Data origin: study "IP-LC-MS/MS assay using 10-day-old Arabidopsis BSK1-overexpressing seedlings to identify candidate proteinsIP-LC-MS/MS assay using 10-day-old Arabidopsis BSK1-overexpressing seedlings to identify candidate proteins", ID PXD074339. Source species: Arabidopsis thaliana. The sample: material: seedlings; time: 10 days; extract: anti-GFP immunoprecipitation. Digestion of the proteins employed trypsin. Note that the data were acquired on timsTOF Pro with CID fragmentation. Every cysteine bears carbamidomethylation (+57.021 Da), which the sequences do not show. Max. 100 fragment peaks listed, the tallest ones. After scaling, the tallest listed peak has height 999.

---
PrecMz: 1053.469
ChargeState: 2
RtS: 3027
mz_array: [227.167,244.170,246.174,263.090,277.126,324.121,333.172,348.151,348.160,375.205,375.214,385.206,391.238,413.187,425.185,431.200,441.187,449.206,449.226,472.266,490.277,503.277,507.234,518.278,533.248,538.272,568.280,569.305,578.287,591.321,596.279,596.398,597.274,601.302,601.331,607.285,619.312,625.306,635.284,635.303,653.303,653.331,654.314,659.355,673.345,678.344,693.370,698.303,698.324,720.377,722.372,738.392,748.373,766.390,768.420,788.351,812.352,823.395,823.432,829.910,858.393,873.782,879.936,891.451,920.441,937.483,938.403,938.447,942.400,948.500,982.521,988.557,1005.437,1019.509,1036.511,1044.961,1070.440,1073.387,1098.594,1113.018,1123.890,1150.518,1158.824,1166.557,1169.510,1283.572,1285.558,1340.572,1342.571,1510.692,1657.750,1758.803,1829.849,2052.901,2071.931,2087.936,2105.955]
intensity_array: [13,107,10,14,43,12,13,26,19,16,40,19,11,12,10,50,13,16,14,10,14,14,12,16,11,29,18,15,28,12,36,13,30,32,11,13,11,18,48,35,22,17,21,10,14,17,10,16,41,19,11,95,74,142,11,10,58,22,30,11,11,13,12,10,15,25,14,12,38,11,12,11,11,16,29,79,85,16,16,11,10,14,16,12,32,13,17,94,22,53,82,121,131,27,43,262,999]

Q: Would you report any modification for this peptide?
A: Modifications to report: none.

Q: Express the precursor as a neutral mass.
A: 2104.923 Da, which is the difference m/z − 1.00728 multiplied by 2.

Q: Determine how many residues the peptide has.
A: The peptide has 18 residues.

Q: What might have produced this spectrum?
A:
1. FEATFGLGNVEENCYMPK, probability 0.99

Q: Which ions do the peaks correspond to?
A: {"2105.955": "parent", "766.390": "b7", "1829.849": "y16", "1758.803": "y15", "244.170": "y2", "738.392": "a7", "1340.572": "y11", "1070.440": "y8", "1657.750": "y14", "1044.961": "parent-NH3^2", "748.373": "b7-H2O", "812.352": "y6", "1510.692": "y13", "431.200": "b4-H2O", "635.284": "b6-H2O", "277.126": "b2", "596.279": "b5", "1169.510": "y9", "1036.511": "b10", "538.272": "y4", "348.151": "b3", "823.395": "b8", "653.303": "b6", "568.280": "a5", "625.306": "a6", "449.206": "b4", "1019.509": "b10-NH3", "698.303": "y5", "375.205": "y3", "920.441": "b9-NH3", "1283.572": "y10"}